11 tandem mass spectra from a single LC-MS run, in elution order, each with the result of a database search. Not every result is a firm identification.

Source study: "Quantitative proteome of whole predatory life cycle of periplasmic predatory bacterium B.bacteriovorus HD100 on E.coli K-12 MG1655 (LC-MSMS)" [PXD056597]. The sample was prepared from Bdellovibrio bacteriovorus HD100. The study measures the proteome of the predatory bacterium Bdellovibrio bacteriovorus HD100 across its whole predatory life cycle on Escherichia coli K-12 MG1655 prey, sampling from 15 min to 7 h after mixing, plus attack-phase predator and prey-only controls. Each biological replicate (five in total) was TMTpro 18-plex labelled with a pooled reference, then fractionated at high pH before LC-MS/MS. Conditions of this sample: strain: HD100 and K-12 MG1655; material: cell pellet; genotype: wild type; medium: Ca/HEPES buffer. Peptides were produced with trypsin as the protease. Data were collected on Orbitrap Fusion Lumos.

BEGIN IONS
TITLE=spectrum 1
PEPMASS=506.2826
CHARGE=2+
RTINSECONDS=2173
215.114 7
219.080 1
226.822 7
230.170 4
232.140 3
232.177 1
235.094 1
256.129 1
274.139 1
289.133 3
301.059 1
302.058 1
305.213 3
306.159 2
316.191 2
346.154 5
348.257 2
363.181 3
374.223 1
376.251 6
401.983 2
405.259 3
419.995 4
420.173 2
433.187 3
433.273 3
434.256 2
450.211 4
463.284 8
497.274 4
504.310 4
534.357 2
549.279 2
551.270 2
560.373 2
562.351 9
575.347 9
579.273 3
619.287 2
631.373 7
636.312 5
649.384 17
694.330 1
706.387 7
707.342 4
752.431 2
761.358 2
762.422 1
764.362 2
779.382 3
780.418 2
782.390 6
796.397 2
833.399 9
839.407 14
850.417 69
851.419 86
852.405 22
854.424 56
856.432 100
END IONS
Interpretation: [+304.2071]-ASVSMGR (99%)
Modified residues: a TMTpro tag on the N-terminus | Share of listed intensity explained: 18% | Stretches of unproven order: G6-R7
Fragment annotation: 215.114 (y2-NH3), 232.140 (y2), 305.213 (intact tag), 346.154 (y3-NH3), 348.257 (a1), 363.181 (y3), 376.251 (b1), 433.187 (y4-NH3), 450.211 (y4), 463.284 (b2), 497.274 (parent-H2O^2), 534.357 (a3), 549.279 (y5), 562.351 (b3), 619.287 (y6-NH3), 631.373 (b4-H2O), 636.312 (y6), 649.384 (b4), 752.431 (a5), 780.418 (b5)

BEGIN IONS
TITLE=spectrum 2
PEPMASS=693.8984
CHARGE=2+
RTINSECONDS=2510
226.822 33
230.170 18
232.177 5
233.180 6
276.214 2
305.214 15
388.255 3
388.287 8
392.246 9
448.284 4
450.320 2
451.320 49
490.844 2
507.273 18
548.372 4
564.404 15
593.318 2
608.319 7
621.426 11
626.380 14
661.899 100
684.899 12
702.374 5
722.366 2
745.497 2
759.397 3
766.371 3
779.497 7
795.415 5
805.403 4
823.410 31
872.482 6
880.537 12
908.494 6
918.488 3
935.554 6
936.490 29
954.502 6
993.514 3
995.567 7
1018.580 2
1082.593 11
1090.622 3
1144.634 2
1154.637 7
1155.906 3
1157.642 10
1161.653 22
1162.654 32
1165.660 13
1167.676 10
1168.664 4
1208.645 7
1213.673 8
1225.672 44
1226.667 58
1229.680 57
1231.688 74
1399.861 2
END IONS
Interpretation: [+304.2071]-M[+15.9949]NEAGIK[+304.2071] (90%)
Modified residues: a TMTpro tag on the N-terminus, oxidation on M1 and a TMTpro tag on K7 | Share of listed intensity explained: 34% | Stretches of unproven order: N2-A4
Fragment annotation: 305.214 (intact tag), 451.320 (y1), 564.404 (y2), 621.426 (y3), 661.899 (parent-CH4SO^2), 684.899 (parent-H2O^2), 702.374 (b4-CH4SO), 759.397 (b5-CH4SO), 766.371 (b4), 823.410 (b5), 872.482 (b6-CH4SO), 935.554 (y6), 936.490 (b6)

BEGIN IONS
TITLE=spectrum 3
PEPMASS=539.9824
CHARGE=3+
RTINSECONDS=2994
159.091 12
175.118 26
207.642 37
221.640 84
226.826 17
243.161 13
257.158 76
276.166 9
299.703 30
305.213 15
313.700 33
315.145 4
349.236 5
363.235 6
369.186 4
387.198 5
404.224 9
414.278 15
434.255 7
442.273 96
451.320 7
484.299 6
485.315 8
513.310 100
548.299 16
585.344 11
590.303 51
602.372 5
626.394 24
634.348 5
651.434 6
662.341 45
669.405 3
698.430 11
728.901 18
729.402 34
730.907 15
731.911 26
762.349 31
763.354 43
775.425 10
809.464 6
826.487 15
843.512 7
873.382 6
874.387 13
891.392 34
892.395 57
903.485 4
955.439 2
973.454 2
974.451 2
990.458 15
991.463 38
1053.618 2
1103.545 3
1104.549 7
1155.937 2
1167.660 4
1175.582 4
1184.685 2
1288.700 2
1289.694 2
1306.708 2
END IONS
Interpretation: [+304.2071]-ENNIQLTGLRR (90%)
Modified residues: a TMTpro tag on the N-terminus | Share of listed intensity explained: 16% | Stretches of unproven order: T7-R10
Fragment annotation: 175.118 (y1), 305.213 (intact tag), 434.255 (b1), 484.299 (y4-NH3), 548.299 (b2), 585.344 (y5-NH3), 602.372 (y5), 634.348 (a3), 662.341 (b3), 698.430 (y6-NH3), 775.425 (b4), 809.464 (parent^2), 826.487 (y7-NH3), 843.512 (y7), 903.485 (b5), 1053.618 (y9-NH3), 1167.660 (y10-NH3), 1184.685 (y10)
Probably co-isolated: [+304.2071]-HALVEGDWQTR, 3+, precursor 539.29. Ions: 276.166 (y2), 404.224 (y3), 513.310 (b2), 590.303 (y4), 626.394 (b3), 762.349 (y6), 891.392 (y7), 990.458 (y8), 1103.545 (y9)

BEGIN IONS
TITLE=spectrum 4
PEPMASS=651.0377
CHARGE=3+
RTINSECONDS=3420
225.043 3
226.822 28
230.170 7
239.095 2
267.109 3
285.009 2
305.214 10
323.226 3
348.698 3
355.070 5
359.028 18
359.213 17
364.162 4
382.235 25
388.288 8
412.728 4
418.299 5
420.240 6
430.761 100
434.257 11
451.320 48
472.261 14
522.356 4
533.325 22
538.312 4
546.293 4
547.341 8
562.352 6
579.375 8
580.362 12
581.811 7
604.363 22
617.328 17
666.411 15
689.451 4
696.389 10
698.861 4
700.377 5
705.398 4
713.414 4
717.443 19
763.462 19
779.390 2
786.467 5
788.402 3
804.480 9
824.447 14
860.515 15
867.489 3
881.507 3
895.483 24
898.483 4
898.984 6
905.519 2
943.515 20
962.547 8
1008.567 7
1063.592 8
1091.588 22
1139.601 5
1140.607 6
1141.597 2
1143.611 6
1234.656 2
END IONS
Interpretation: [+304.2071]-EIGLSTGEPPSQK[+304.2071] (99%)
Modified residues: a TMTpro tag on the N-terminus and a TMTpro tag on K13 | Share of listed intensity explained: 52% | Stretches of unproven order: none
Fragment annotation: 305.214 (intact tag), 382.235 (y4^2), 430.761 (y5^2), 434.257 (b1), 451.320 (y1), 547.341 (b2), 562.352 (y2-NH3), 579.375 (y2), 604.363 (b3), 666.411 (y3), 689.451 (a4), 717.443 (b4), 763.462 (y4), 786.467 (b5-H2O), 804.480 (b5), 860.515 (y5), 905.519 (b6), 962.547 (b7), 1063.592 (a8), 1091.588 (b8), 1234.656 (y9)

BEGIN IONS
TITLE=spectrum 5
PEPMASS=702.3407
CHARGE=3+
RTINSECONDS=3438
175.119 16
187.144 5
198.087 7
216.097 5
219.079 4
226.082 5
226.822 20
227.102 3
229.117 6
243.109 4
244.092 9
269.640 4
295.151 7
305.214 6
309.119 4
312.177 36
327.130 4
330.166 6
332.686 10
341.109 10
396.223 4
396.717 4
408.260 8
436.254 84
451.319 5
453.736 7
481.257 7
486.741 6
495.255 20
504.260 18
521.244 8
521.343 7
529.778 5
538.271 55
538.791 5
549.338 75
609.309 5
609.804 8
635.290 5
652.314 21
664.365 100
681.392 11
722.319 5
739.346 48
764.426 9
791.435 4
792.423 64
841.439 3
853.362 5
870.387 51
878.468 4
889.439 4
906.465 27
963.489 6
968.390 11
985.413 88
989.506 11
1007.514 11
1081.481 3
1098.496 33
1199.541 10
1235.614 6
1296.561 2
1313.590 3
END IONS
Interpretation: [+304.2071]-MIDQNTLDMSNPEHR (99%)
Modified residues: a TMTpro tag on the N-terminus | Share of listed intensity explained: 83% | Stretches of unproven order: P12-E13
Fragment annotation: 175.119 (y1), 198.087 (int(NT-H2O)), 216.097 (int(NT)), 219.079 (int(MS)), 227.102 (int(PE)), 229.117 (int(ID)), 243.109 (int(QN)), 244.092 (int(DQ)), 269.640 (y4^2), 295.151 (y2-NH3), 305.214 (intact tag), 312.177 (y2), 330.166 (int(TLD)), 408.260 (a1), 436.254 (b1), 521.244 (y4-NH3), 521.343 (a2), 538.271 (y4), 549.338 (b2), 635.290 (y5-NH3), 652.314 (y5), 664.365 (b3), 722.319 (y6-NH3), 739.346 (y6), 764.426 (a4), 792.423 (b4), 853.362 (y7-NH3), 870.387 (y7), 878.468 (a5), 889.439 (b5-NH3), 906.465 (b5), 968.390 (y8-NH3), 985.413 (y8), 989.506 (b6-H2O), 1007.514 (b6), 1098.496 (y9), 1199.541 (y10), 1235.614 (b8), 1296.561 (y11-NH3), 1313.590 (y11)

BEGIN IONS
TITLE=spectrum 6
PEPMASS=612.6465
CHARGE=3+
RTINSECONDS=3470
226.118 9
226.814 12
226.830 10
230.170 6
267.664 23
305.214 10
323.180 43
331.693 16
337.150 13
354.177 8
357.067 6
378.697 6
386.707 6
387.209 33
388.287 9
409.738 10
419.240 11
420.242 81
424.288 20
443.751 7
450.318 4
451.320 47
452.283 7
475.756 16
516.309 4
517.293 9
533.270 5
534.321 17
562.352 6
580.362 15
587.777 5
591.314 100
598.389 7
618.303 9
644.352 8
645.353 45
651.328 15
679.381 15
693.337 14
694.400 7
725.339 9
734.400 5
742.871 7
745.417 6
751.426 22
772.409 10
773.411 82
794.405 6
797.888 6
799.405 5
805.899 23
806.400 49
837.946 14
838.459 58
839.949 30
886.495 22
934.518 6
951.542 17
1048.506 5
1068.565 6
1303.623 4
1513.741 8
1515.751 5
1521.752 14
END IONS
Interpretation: [+304.2071]-FM[+15.9949]ATDRDYEVLR (90%)
Modified residues: a TMTpro tag on the N-terminus and oxidation on M2 | Share of listed intensity explained: 18% | Stretches of unproven order: M2-T4, V10-R12
Fragment annotation: 305.214 (intact tag), 424.288 (a1), 452.283 (b1), 475.756 (y7^2), 516.309 (y4), 533.270 (y8^2), 591.314 (parent-CH4SO^3), 679.381 (y5), 725.339 (b9^2), 794.405 (y6), 1048.506 (y8-NH3)
Probably co-isolated: [+304.2071]-DPQQIISGNEK[+304.2071], 3+, precursor 613.02. Ions: 451.320 (y1), 517.293 (b2), 580.362 (y2), 645.353 (b3), 751.426 (y4), 773.411 (b4), 838.459 (y5), 886.495 (b5), 951.542 (y6)

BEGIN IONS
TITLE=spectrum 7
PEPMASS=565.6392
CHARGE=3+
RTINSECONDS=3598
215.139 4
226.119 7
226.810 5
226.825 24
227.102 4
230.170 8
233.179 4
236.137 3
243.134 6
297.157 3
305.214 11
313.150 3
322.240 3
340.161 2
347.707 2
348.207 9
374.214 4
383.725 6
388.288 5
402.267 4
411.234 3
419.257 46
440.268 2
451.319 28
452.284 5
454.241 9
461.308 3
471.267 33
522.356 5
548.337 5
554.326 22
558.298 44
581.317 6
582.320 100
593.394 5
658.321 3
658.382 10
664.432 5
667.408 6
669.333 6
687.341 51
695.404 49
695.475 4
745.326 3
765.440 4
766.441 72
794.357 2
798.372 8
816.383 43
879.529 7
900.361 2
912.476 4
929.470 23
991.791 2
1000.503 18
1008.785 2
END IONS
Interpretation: [+304.2071]-NYLALEESPQAR (99%)
Modified residues: a TMTpro tag on the N-terminus | Share of listed intensity explained: 76% | Stretches of unproven order: Q10-R12
Fragment annotation: 215.139 (int(LE-CO)), 226.119 (int(PQ)), 236.137 (y4^2), 243.134 (int(LE)), 297.157 (int(PQA)), 305.214 (intact tag), 313.150 (int(SPQ)), 374.214 (y3), 419.257 (b1), 454.241 (y4-NH3), 471.267 (y4), 554.326 (a2), 558.298 (y5), 582.320 (b2), 667.408 (a3), 669.333 (y6-H2O), 687.341 (y6), 695.404 (b3), 766.441 (b4), 798.372 (y7-H2O), 816.383 (y7), 879.529 (b5), 929.470 (y8), 1000.503 (y9)

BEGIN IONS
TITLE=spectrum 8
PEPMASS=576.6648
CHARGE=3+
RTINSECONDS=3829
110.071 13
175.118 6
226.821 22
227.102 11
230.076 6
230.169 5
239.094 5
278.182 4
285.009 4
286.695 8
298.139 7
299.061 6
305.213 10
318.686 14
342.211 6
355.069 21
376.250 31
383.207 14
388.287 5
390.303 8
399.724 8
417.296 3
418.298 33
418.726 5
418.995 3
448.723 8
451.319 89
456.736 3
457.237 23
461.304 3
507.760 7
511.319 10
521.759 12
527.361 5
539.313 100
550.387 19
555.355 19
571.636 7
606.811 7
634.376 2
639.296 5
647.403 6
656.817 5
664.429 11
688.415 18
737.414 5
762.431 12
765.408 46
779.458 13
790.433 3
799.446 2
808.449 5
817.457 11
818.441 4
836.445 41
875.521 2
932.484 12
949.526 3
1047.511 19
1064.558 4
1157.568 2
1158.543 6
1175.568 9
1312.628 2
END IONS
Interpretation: [+304.2071]-AYPEALDNVK[+304.2071] (99%)
Modified residues: a TMTpro tag on the N-terminus and a TMTpro tag on K10 | Share of listed intensity explained: 53% | Stretches of unproven order: P3-E4
Fragment annotation: 227.102 (int(PE)), 230.076 (int(DN)), 298.139 (int(PEA)), 305.213 (intact tag), 376.250 (b1), 451.319 (y1), 511.319 (a2), 539.313 (b2), 550.387 (y2), 647.403 (y3-NH3), 664.429 (y3), 737.414 (a4), 762.431 (y4-NH3), 765.408 (b4), 779.458 (y4), 808.449 (a5), 818.441 (b5-H2O), 836.445 (b5), 875.521 (y5-NH3), 949.526 (b6), 1064.558 (b7)
Probably co-isolated: [+304.2071]-LHQDDEIGMLVR, 3+, precursor 577.31. Ions: 175.118 (y1), 555.355 (b2), 688.415 (y6), 817.457 (y7), 932.484 (y8), 1047.511 (y9), 1175.568 (y10), 1312.628 (y11)

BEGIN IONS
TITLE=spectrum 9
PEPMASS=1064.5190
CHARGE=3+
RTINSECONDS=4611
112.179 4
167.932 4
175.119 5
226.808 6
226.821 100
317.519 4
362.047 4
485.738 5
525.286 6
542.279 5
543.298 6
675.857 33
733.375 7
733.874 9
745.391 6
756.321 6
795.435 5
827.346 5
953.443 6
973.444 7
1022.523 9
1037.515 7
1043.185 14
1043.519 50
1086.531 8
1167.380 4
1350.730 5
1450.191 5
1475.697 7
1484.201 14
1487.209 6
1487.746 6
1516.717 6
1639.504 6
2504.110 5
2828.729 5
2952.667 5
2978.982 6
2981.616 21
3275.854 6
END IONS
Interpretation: [+304.2071]-EMM[+15.9949]NFLPSNNLDDAPVLPTNDRPDR (50%) or [+304.2071]-EM[+15.9949]MNFLPSNNLDDAPVLPTNDRPDR (40%)
The site of the modification is ambiguous.
Fragment annotation under the best match: 175.119 (y1), 485.738 (y8^2), 525.286 (y4-H2O), 542.279 (y9^2), 543.298 (y4), 675.857 (y12^2), 733.375 (y13^2), 733.874 (y13^2+i), 953.443 (y8-NH3), 973.444 (b5), 1022.523 (b6-CH4SO), 1043.185 (parent-CH4SO^3), 1043.519 (parent-CH4SO^3+i), 1086.531 (b6)

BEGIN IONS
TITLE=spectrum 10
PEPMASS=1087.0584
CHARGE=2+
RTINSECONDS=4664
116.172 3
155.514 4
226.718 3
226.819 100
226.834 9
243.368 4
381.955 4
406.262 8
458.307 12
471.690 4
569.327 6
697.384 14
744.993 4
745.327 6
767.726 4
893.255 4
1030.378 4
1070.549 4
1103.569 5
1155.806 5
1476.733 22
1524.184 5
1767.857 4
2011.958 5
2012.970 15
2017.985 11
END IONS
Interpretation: [+304.2071]-TYQPFESTVNEDLLGR (90%)
Modified residues: a TMTpro tag on the N-terminus | Share of listed intensity explained: 28% | Stretches of unproven order: P4-E6, S7-D12, L13-R16
Fragment annotation: 406.262 (b1), 458.307 (y4), 569.327 (b2), 697.384 (b3), 1070.549 (b6), 1103.569 (y10), 1476.733 (y13), 1767.857 (y15)

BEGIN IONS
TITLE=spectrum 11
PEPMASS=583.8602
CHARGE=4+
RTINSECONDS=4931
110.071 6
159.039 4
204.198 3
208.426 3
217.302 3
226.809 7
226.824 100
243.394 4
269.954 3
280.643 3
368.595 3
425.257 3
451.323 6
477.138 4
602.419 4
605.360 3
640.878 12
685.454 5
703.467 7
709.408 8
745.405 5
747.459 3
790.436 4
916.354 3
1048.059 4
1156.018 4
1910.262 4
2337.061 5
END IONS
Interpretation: [+304.2071]-ILATLVHALHTHNK[+304.2071]R (90%)
Modified residues: a TMTpro tag on the N-terminus and a TMTpro tag on K14 | Share of listed intensity explained: 21% | Stretches of unproven order: I1-A3, L5-V6, L9-R15
Fragment annotation: 110.071 (Imm-H), 602.419 (b3), 605.360 (y7^2), 640.878 (y8^2), 685.454 (b4-H2O), 703.467 (b4), 709.408 (y9^2)